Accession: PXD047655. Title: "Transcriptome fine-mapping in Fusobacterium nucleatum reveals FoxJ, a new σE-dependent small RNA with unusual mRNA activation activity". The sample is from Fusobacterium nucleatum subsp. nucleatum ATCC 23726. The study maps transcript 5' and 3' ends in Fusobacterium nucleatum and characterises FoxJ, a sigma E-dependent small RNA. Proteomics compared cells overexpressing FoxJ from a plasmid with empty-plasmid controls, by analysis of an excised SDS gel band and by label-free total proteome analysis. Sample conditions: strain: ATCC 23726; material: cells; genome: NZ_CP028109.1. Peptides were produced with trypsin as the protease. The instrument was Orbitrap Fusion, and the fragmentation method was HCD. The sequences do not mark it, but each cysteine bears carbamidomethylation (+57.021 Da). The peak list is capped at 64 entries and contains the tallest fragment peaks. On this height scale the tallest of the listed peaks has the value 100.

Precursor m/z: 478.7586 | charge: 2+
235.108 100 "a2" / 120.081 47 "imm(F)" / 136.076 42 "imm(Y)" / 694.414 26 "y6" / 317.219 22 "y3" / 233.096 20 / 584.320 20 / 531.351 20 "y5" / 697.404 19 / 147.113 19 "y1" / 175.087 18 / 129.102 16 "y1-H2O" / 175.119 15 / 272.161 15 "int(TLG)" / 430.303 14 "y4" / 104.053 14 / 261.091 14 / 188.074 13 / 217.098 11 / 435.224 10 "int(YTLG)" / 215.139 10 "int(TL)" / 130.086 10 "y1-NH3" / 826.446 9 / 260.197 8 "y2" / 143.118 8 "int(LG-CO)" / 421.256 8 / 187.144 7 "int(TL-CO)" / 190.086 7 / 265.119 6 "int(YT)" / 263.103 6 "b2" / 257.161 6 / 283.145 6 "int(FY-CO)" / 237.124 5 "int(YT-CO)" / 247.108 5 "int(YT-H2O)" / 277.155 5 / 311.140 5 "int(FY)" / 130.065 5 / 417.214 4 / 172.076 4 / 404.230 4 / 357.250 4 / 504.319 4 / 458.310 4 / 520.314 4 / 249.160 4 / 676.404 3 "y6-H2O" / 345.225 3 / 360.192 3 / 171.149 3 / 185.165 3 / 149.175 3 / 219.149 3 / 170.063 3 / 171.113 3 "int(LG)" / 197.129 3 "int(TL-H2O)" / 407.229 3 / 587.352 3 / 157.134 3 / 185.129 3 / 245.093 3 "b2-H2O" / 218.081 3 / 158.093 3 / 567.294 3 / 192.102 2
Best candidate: DFYTLGIK
Chance of being right: 99%
Mods: none; Formula: C46H69N9O13; Mass error: +1.2 ppm; Bond coverage: 6 of 7; Neutral mass: 955.503 Da
Probable second peptide in the scan: MEIYFVR/2 at m/z 479.25, with y1 175.119, b2 261.091, y3 421.256, y4 584.320, y5 697.404, y6 826.446